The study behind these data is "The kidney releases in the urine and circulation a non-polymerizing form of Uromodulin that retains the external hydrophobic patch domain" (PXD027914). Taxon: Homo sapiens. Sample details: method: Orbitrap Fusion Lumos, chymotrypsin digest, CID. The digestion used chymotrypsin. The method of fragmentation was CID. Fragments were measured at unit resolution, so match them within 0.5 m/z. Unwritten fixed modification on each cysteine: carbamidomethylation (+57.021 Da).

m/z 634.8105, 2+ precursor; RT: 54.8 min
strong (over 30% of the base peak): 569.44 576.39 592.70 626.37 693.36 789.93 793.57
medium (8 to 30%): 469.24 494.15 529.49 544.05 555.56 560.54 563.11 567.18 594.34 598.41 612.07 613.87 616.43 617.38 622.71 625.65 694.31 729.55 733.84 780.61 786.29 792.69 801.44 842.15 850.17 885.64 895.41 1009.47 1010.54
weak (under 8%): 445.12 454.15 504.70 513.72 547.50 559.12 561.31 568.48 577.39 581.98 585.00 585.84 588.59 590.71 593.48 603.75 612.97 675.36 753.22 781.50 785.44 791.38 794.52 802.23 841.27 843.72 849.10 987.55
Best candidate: LHDLDVSDNQL
Probability: 99%
Could also be: -
Modifications: none; Calculated mass: 1267.6044 Da; Error: +1.6 ppm; Share of listed intensity explained: 21%; Cleavages seen: 5 of 10; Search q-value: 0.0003; Observed mass: 1267.606 Da
Peak annotations: 569.44 (b10++ or y10-H2O++), 576.39 (y5), 577.39 (y5 iso1), 594.34 (b5), 693.36 (b6), 694.31 (b6 iso1), 780.61 (b7), 781.50 (b7 iso1), 895.41 (b8), 1009.47 (b9)